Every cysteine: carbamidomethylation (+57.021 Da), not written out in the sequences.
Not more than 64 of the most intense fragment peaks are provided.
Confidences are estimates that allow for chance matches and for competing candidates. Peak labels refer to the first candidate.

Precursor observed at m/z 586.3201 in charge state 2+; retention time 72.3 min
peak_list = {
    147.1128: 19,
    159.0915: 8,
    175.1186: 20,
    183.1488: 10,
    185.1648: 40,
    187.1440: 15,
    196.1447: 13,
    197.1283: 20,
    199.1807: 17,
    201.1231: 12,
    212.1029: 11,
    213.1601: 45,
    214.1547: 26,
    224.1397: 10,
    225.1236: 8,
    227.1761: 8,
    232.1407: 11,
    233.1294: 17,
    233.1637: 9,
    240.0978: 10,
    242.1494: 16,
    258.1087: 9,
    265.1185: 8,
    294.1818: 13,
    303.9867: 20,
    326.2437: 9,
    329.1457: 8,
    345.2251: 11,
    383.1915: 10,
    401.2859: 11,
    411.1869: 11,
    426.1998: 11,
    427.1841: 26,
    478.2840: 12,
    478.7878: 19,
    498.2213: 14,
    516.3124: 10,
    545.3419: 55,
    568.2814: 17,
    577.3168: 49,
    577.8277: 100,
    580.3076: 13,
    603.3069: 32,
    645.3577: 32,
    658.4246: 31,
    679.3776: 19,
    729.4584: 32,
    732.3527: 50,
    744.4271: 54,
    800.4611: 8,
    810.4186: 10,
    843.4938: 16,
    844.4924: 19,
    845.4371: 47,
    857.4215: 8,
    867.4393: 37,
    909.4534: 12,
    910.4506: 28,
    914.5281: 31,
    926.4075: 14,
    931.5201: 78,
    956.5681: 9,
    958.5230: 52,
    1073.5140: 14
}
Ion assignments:
  175.1186 y1
  401.2859 y3
  516.3124 y4
  645.3577 y5
  744.4271 y6
  843.4938 y7
  914.5281 y8
  258.1087 b2
  329.1457 b3
  240.0978 b2-H2O
  411.1869 b4-NH3
  577.3168 precursor-H2O++
Leading candidate: QEAVVEDLLR (confident, 99%)
Formula: C50H86N14O18 | Calculated mass: 1170.6245 Da | Mass error: +1.0 ppm | Explained intensity: 18% | Bond coverage: 7 of 9 | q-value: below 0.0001 | Protein's organism: Bos taurus | Neutral mass: 1170.626 Da | Stretches of unproven order: Q1-E2
Likely co-fragmented peptide: QLSDAISIIGR (2+, m/z 586.84): y2 232.1407, b2 242.1494, y3 345.2251, y5 545.3419, y6 658.4246, y7 729.4584, y8 844.4924, y9 931.5201

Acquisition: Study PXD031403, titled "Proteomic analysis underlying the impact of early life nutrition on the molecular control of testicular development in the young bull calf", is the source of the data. The sample is from Bos taurus. Experimental condition: material: testes parenchyma. Proteins were digested with trypsin. Data were collected with HCD fragmentation on Q Exactive.